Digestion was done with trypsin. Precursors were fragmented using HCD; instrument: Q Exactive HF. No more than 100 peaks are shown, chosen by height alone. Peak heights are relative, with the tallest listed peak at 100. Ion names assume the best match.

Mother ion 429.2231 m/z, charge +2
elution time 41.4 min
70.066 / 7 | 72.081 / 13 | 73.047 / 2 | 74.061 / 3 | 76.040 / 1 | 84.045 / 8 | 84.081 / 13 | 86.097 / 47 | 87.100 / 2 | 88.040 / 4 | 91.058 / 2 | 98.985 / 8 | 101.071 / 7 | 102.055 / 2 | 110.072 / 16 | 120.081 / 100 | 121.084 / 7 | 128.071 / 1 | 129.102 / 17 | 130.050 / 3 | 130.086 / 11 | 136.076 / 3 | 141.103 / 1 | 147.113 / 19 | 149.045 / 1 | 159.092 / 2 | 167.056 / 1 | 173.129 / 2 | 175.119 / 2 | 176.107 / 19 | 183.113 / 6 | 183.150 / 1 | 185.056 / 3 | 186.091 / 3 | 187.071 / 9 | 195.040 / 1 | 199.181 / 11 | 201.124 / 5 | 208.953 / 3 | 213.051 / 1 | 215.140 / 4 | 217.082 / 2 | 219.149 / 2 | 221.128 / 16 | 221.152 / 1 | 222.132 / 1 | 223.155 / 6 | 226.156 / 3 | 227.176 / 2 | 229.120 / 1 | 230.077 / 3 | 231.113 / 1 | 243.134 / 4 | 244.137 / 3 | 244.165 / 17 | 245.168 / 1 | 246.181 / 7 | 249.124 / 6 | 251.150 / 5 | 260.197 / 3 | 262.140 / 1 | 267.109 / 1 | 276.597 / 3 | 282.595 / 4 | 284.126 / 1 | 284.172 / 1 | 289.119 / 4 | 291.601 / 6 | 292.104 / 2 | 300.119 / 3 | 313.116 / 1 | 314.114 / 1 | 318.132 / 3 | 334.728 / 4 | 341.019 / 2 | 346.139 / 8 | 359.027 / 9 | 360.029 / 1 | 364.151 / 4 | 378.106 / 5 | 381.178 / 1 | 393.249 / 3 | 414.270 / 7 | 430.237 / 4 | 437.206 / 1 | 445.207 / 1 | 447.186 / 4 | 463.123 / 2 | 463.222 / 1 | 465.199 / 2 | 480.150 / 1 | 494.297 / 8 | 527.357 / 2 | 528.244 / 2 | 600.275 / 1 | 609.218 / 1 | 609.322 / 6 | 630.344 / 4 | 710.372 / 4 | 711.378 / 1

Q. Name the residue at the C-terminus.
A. Lysine, written K.

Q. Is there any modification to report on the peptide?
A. No, there is none to report.

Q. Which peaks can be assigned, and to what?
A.
- 72.081: Imm-V
- 74.061: Imm-T
- 84.081: Imm-K-NH3
- 88.040: Imm-D
- 120.081: Imm-F
- 121.084: Imm-F M+1
- 129.102: y1-H2O
- 130.086: y1-NH3
- 147.113: y1
- 221.128: a2
- 222.132: a2 M+1
- 231.113: b2-H2O
- 246.181: y2
- 249.124: b2
- 300.119: int TDT-H2O
- 318.132: int TDT
- 346.139: b3-H2O
- 364.151: b3
- 393.249: y3
- 437.206: a4
- 447.186: b4-H2O
- 463.222: int DTFV
- 465.199: b4
- 494.297: y4
- 609.322: y5
- 710.372: y6
- 711.378: y6 M+1

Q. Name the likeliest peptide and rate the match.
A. FTDTFVK (confident, 99%)

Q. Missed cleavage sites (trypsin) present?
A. None were missed.